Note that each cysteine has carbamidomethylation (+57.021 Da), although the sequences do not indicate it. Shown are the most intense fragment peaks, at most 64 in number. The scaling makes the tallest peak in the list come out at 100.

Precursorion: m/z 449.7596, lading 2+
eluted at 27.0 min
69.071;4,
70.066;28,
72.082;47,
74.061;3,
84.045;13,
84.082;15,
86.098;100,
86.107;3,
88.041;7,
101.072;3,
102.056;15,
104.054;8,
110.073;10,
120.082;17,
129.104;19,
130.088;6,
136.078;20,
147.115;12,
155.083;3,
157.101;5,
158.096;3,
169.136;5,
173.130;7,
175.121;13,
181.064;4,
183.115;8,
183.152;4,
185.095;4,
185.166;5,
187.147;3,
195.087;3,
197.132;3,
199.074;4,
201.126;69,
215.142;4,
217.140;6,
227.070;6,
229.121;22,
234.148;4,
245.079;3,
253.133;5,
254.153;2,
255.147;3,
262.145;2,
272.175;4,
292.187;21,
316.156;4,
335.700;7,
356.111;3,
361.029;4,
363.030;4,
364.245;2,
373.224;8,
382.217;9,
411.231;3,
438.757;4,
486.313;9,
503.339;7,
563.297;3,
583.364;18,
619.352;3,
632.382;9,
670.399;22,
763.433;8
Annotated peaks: y(1) (175.12); y(2) (272.18); y(3) (373.22); y(4) (486.31); y(5) (583.36); y(5)^2 (292.19); y(6) (670.40); y(6)^2 (335.70); b(2) (229.12); b(3) (316.16); y(1)-NH3 (158.10); y(2)-NH3 (255.15); a(1) (88.04); a(2) (201.13); int(SP-CO) (157.10); int(SP) (185.10); int(LT-CO) (187.15); int(LT-H2O) (197.13); int(LT) (215.14); Imm-P (70.07); Imm-T (74.06); Imm-L/I (86.10)
Top candidate: DISPLTPR (confident)
Modified residues: none | Calculated mass: 897.4920 Da | Precursor mass error: +14.1 ppm | Intensity explained: 53% | Bond coverage: 6 of 7 | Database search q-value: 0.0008 | Protein: Microtubule-associated protein 1B (MAP1B, P46821) | Residues: 1783-1790 | Organism: Homo sapiens | Measured neutral mass: 897.505 Da | Residues whose order the peaks leave open: D1-I2

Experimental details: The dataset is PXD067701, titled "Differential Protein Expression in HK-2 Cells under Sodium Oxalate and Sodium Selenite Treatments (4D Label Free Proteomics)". The sample was sourced from Homo sapiens. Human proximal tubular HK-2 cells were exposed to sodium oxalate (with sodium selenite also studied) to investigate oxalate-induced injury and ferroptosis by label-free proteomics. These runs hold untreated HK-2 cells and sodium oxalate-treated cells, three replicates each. Sample conditions: strain: HK-2; material: cells; treatment: sodium oxalate. The protease here was trypsin. Fragmentation: HCD; instrument: Q Exactive.